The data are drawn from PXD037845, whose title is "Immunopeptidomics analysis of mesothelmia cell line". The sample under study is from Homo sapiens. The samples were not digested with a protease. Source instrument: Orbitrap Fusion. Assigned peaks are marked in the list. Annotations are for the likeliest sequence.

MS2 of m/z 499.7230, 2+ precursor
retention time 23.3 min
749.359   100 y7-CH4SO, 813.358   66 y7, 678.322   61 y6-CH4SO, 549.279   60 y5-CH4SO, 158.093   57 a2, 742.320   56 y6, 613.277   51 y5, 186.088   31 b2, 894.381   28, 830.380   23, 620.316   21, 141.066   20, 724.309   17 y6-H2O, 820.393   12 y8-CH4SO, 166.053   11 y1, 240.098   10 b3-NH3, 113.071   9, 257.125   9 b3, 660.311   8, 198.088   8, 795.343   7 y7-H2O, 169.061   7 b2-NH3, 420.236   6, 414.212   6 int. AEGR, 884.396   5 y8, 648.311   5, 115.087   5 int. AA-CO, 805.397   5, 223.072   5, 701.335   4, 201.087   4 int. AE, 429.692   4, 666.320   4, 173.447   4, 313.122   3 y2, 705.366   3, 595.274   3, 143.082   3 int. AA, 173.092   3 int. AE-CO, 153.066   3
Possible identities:
  NAAEGRSFM(ox) - confident
Modifications: oxidation on M9 | Formula: C40H63N13O15S | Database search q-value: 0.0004 | Source protein: Dual specificity protein phosphatase 3 (DUSP3, P51452) | Species: Homo sapiens | Observed mass: 997.431 Da